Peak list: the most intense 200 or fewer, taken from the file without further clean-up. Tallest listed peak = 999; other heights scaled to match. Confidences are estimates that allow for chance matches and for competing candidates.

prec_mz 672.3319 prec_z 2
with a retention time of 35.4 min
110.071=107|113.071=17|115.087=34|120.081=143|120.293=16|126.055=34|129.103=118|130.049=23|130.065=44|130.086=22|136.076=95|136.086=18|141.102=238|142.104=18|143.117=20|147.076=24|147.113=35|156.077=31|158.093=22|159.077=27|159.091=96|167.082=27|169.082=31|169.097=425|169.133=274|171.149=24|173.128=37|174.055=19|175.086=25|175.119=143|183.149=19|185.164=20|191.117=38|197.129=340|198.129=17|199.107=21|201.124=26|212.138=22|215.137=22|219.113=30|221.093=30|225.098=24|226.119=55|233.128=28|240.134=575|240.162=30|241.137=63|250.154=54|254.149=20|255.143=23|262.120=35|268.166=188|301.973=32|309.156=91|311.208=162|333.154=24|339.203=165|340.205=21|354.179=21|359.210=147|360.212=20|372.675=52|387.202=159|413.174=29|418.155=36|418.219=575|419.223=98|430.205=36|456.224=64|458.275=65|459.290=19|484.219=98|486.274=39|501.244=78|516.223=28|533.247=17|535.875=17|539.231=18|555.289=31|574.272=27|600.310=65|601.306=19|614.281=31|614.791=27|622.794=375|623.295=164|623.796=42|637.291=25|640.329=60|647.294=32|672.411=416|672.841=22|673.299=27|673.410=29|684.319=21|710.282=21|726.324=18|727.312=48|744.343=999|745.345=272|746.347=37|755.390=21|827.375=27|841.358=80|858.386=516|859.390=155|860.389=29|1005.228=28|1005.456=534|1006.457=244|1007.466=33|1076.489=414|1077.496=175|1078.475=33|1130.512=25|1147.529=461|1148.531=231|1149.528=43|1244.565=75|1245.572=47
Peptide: VPAAFNPNDGWR
Estimated probability: 0.99
PTMs: none; Elemental formula: C61H86N18O17; Theoretical neutral mass: 1342.6418 Da; Precursor mass error: +5.5 ppm; Bonds covered: 10 of 11; Stretches of unproven order: G10-W11
Matched peaks: 120.081 is immonium F | 141.102 is internal PA-28 | 142.104 is internal PA-28 iso1 | 158.093 is y(1)-17 | 159.091 is immonium W | 169.097 is internal PA | 169.133 is a(2) | 175.119 is y(1) | 191.117 is internal AF-28 | 197.129 is b(2) | 219.113 is internal AF | 240.134 is internal PAA | 241.137 is internal PAA iso1 | 250.154 is b(3)-18 | 262.120 is internal FN | 268.166 is b(3) | 311.208 is a(4) | 333.154 is internal AFN | 339.203 is b(4) | 340.205 is b(4) iso1 | 372.675 is y(6)^2 | 387.202 is internal PAAF | 418.219 is y(3) | 419.223 is y(3) iso1 | 458.275 is a(5) | 486.274 is b(5) | 501.244 is internal PAAFN | 516.223 is y(4)-17 | 533.247 is y(4) | 574.272 is y(10)^2 | 600.310 is b(6) | 614.281 is y(11)-17^2 | 622.794 is y(11)^2 | 623.295 is y(11)^2 iso1 | 623.796 is y(11)^2 iso2 | 647.294 is y(5) | 727.312 is y(6)-17 | 744.343 is y(6) | 745.345 is y(6) iso1 | 746.347 is y(6) iso2 | 841.358 is y(7)-17 | 858.386 is y(7) | 859.390 is y(7) iso1 | 860.389 is y(7) iso2 | 1005.456 is y(8) | 1006.457 is y(8) iso1 | 1007.466 is y(8) iso2 | 1076.489 is y(9) | 1077.496 is y(9) iso1 | 1130.512 is y(10)-17 | 1147.529 is y(10) | 1148.531 is y(10) iso1 | 1149.528 is y(10) iso2

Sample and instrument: The enzyme used for digestion was trypsin. These are HCD spectra acquired on Q Exactive.